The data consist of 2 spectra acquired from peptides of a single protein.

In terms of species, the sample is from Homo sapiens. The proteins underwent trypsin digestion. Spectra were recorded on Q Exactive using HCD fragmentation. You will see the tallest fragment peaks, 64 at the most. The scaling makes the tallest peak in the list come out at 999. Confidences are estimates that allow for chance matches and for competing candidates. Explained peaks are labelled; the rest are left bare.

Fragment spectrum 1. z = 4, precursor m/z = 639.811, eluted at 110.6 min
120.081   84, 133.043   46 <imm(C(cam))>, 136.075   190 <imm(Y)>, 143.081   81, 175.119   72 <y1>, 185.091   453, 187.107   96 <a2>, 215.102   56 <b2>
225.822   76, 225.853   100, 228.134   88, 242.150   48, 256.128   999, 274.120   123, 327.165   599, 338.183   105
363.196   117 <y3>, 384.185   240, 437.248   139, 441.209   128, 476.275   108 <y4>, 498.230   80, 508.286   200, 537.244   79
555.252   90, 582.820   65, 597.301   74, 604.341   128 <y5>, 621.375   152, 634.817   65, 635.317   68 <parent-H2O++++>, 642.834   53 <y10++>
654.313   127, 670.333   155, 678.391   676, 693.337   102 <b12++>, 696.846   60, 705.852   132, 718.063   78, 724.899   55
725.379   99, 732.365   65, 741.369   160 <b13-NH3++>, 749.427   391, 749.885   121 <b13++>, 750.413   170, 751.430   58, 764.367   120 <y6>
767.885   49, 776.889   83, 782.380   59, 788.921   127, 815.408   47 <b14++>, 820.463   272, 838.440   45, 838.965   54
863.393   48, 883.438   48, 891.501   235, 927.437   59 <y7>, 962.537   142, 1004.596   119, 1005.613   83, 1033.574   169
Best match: DVENELSDKIEILMYC[+57.0215]QLTSR, probability 0.99

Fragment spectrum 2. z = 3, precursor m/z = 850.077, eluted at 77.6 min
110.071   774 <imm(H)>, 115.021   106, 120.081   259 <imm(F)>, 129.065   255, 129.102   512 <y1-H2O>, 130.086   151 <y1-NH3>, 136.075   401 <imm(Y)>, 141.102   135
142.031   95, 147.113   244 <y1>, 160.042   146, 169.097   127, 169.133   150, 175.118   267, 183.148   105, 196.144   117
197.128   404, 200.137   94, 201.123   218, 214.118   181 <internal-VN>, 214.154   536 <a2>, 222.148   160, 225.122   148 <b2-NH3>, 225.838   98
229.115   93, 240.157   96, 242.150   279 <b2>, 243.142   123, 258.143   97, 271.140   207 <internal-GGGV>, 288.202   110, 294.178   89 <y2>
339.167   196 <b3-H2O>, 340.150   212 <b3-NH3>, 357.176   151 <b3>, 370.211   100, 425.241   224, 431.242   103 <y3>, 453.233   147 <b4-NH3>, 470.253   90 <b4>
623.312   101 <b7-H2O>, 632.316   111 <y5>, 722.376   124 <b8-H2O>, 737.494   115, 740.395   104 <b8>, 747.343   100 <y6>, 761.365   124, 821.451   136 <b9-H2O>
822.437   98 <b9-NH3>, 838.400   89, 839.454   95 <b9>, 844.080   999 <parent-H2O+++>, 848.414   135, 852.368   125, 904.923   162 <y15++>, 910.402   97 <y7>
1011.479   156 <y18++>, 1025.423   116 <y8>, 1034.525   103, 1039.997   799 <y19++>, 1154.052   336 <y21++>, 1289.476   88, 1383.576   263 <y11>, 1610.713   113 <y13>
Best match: QIDIGGGVVVNITQEDYDSNHFK, probability 0.99

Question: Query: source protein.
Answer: Chromatin-remodeling ATPase INO80 (INO80, Q9ULG1).